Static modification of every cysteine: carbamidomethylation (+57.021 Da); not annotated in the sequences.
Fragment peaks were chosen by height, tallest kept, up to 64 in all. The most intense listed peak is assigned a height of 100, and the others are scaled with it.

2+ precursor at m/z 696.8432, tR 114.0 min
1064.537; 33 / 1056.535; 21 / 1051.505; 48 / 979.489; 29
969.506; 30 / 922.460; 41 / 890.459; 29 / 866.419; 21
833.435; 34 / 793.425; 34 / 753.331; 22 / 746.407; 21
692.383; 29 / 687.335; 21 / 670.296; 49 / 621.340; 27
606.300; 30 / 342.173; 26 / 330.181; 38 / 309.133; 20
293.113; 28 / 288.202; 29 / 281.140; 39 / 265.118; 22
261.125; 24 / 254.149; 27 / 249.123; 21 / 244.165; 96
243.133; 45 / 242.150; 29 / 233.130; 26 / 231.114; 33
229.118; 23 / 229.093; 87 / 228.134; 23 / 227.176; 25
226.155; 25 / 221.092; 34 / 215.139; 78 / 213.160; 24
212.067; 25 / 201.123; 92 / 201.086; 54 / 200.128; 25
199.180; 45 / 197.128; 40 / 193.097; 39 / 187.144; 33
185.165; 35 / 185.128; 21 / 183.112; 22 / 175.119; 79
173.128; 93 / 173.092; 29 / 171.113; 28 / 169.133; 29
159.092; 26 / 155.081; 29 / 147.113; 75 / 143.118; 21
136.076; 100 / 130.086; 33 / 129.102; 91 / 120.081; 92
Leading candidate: NNLEETAFDIAR
Match confidence: high
Other candidates: none
PTMs: none; Elemental formula: C59H93N17O22; Matched intensity: 20%; Precursor neutral mass: 1391.672 Da; Order not shown by the fragments: F8-A11
Labelled peaks:
| m/z | ion |
|---|---|
| 120.081 | Imm-F |
| 175.119 | y1 |
| 212.067 | b2-NH3 |
| 229.093 | b2 |
| 342.173 | b3 |
| 621.340 | y5 |
| 692.383 | y6 |
| 793.425 | y7 |
| 922.460 | y8 |
| 1051.505 | y9 |

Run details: Source species: Homo sapiens. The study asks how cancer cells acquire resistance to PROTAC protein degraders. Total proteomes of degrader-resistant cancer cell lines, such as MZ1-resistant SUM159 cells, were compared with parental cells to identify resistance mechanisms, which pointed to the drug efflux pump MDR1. Experimental condition: strain: SUM159; material: cancer cells; resistance: MZ1-resistant; extract: total proteome. Enzyme: trypsin. Fragmentation used: HCD.